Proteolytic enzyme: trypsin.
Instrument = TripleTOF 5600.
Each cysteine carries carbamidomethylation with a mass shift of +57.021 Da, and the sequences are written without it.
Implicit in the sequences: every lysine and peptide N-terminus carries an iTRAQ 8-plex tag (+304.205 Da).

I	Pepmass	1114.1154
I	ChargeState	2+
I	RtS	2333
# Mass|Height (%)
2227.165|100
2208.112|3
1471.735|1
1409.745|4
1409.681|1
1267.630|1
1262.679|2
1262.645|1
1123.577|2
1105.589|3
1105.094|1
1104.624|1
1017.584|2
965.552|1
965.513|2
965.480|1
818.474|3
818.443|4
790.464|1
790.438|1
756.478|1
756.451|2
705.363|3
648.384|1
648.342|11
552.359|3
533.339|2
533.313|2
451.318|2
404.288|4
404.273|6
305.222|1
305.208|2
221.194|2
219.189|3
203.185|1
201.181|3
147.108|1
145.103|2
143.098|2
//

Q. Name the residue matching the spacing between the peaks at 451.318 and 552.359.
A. Gap 101.041: threonine (T), residue mass 101.048.

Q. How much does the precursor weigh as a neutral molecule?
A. Computed: 2226.216 Da. Method: (m/z − 1.00728) × 2.

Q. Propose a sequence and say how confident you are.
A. VEDGIFGTSGGFGFTK [firm, 99%]

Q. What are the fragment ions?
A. 305.208 (intact tag), 404.288 (b1), 451.318 (y1), 533.313 (b2), 552.359 (y2), 648.342 (b3), 705.363 (b4), 756.451 (y4), 790.438 (y13²⁺), 818.443 (b5), 965.513 (b6), 1017.584 (y7), 1105.094 (precursor-H2O²⁺), 1105.589 (precursor-NH3²⁺), 1123.577 (b8), 1262.679 (y10), 1267.630 (b10), 1409.745 (y11), 1471.735 (b12), 2227.165 (precursor)

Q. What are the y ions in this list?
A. y1, y2, y4, y7, y10, y11 and y13.

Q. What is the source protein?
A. Photosystem II 22 kDa protein, chloroplastic (Ahy_Scaffold5g107771, A0A444WQ52), residues 80 to 95; it is shared, with other genes numbering 1.